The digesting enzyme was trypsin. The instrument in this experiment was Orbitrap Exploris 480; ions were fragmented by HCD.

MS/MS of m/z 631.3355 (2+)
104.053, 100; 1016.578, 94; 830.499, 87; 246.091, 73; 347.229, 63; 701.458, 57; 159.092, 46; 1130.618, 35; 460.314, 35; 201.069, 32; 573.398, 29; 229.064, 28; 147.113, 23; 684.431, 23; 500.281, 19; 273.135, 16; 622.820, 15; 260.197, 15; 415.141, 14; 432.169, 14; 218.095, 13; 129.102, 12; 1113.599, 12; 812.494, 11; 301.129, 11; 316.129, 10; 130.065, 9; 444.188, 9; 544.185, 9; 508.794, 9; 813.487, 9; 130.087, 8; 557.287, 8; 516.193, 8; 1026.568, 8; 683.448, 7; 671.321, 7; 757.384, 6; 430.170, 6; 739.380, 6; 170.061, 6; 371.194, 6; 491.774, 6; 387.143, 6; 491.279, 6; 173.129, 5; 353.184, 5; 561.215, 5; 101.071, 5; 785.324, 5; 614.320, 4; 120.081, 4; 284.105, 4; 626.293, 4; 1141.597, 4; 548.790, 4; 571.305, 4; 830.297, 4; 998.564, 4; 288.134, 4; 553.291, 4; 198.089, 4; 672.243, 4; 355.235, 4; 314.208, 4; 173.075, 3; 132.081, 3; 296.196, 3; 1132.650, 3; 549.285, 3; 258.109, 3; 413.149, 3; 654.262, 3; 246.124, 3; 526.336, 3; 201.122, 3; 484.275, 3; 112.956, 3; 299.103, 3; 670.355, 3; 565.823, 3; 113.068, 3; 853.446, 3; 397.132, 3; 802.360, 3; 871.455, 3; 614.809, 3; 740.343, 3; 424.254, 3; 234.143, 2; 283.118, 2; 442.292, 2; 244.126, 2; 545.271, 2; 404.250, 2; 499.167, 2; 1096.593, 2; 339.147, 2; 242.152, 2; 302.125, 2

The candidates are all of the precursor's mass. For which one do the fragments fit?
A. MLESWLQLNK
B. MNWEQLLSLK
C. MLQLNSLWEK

B

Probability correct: 99%
Identified fragments: 147.113 (y1); 260.197 (y2); 347.229 (y3); 460.314 (y4); 573.398 (y5); 701.458 (y6); 830.499 (y7); 1016.578 (y8); 508.794 (y8^2+); 1130.618 (y9); 246.091 (b2); 432.169 (b3); 561.215 (b4); 802.360 (b6); 129.102 (y1-H2O); 130.087 (y1-NH3); 683.448 (y6-H2O); 684.431 (y6-NH3); 812.494 (y7-H2O); 998.564 (y8-H2O); 500.281 (y8-NH3^2+); 1113.599 (y9-NH3); 229.064 (b2-NH3); 415.141 (b3-NH3); 544.185 (b4-NH3); 672.243 (b5-NH3); 785.324 (b6-NH3); 218.095 (a2); 622.820 (prec-NH3^2+); 173.129 (internal LS-CO); 201.122 (internal LS); 242.152 (internal QL); 258.109 (internal EQ); 273.135 (internal NW-CO); 288.134 (internal WE-CO); 296.196 (internal LLS-H2O); 301.129 (internal NW); 314.208 (internal LLS); 316.129 (internal WE); 353.184 (internal EQL-H2O); 355.235 (internal QLL); 371.194 (internal EQL); 430.170 (internal NWE); 444.188 (internal WEQ); 484.275 (internal EQLL); 101.071 (imm. Q); 104.053 (imm. M); 159.092 (imm. W)